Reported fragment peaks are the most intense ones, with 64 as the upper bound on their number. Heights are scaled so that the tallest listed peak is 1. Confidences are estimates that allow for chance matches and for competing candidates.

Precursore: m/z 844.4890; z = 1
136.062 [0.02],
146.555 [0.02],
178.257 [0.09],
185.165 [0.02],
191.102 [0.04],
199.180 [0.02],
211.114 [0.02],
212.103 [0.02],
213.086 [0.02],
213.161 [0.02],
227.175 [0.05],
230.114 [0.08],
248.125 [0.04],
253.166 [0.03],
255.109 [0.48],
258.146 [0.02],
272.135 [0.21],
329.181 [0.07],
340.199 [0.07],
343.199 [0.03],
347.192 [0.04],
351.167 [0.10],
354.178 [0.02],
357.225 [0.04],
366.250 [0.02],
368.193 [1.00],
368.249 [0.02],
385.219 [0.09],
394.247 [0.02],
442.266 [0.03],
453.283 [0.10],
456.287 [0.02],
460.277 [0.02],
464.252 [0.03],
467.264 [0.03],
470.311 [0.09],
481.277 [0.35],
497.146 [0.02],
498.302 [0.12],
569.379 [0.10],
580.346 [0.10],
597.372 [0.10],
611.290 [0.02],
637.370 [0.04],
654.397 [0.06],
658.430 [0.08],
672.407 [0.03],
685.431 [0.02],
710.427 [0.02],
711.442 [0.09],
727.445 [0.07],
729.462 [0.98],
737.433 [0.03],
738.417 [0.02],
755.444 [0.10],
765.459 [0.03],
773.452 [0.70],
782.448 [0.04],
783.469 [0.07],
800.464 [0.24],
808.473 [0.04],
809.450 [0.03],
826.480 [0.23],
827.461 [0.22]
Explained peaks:
- internal IV-CO, 185.165
- y2+, 191.102
- internal LI-CO, 199.180
- internal IV, 213.161
- internal LI, 227.175
- y3-H2O+, 230.114
- y3+, 248.125
- internal VGT, 258.146
- b2+, 272.135
- y4-H2O+, 329.181
- y4+, 347.192
- a3+, 357.225
- b3+, 385.219
- y5-H2O+, 442.266
- y5+, 460.277
- a4+, 470.311
- b4-NH3+, 481.277
- b4+, 498.302
- a5+, 569.379
- b5-NH3+, 580.346
- b5+, 597.372
- b6-NH3+, 637.370
- b6+, 654.397
- a7+, 727.445
- y7+, 729.462
- b7-H2O+, 737.433
- b7-NH3+, 738.417
- b7+, 755.444
- prec-H2O+, 826.480
- prec-NH3+, 827.461
Leading candidate: DRLIVGTA
Confidence: high
Mods: none; Precursor mass error: +0.4 ppm; Explained intensity: 49%; Backbone bonds with an ion: 7 of 7; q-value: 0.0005; Source protein: Mitotic checkpoint protein BUB3 (BUB3, O43684); Protein positions: 148-155; Organism: Homo sapiens; Measured neutral mass: 843.482 Da

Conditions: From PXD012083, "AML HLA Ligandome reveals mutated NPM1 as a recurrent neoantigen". The analysed material came from Homo sapiens. Conditions of this sample: clinical group: acute myeloid leukemia; extract: HLA-bound peptides (immunoprecipitation). Measurement was carried out with no protease digestion. Fragmentation type: HCD.